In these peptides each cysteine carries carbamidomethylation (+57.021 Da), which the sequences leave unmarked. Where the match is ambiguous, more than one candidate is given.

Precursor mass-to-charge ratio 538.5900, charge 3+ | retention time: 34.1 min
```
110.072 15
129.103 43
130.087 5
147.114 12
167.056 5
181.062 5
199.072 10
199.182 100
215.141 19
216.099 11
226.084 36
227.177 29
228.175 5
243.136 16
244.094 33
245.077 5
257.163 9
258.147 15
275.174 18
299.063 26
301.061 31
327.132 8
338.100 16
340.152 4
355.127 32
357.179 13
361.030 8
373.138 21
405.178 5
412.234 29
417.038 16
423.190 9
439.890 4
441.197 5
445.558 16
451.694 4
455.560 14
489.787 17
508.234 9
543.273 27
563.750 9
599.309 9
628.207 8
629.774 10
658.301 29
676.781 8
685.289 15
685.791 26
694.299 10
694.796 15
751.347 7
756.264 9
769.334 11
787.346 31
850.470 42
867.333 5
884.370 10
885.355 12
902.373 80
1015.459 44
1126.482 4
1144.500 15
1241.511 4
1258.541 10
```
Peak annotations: {"a2": 199.18, "y7": 902.37, "y8": 1015.46, "y1-H2O": 129.10, "int EN-H2O": 226.08, "int EN": 244.09, "int ENE-H2O": 355.13, "y6": 787.35, "b2": 227.18, "y5": 658.30, "y3": 412.23, "y4": 543.27, "y11-NH3^2": 685.79, "int ENE": 373.14, "int LE-CO": 215.14, "y2": 275.17, "int LE": 243.14, "y11-H2O^2": 685.29, "H immonium": 110.07, "y2-NH3": 258.15, "y9": 1144.50, "y11^2 M+1": 694.80, "int LEN": 357.18, "y7-NH3": 885.36, "y1": 147.11, "int EN-CO": 216.10, "y6-H2O": 769.33, "y10^2": 629.77, "y11^2": 694.30, "y10": 1258.54, "y7-H2O": 884.37, "y2-H2O": 257.16, "b5": 599.31, "y9-H2O^2": 563.75, "y8^2": 508.23, "int DE": 245.08, "y1-NH3": 130.09, "y10-NH3": 1241.51, "y9-H2O": 1126.48, "y7^2": 451.69}
Proposed sequence: LLENELDEDMHQK, very high
Modifications: none | Calculated mass: 1612.7403 Da | Mass error: +4.9 ppm | Intensity explained: 75% | Bond coverage: 11 of 12 | From protein: Phenazine biosynthesis-like domain-containing protein (PBLD, P30039) | Species: Homo sapiens | Measured neutral mass: 1612.748 Da | Order taken from the database: none

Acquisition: The analysed material came from Homo sapiens. Which fragmentation method? HCD.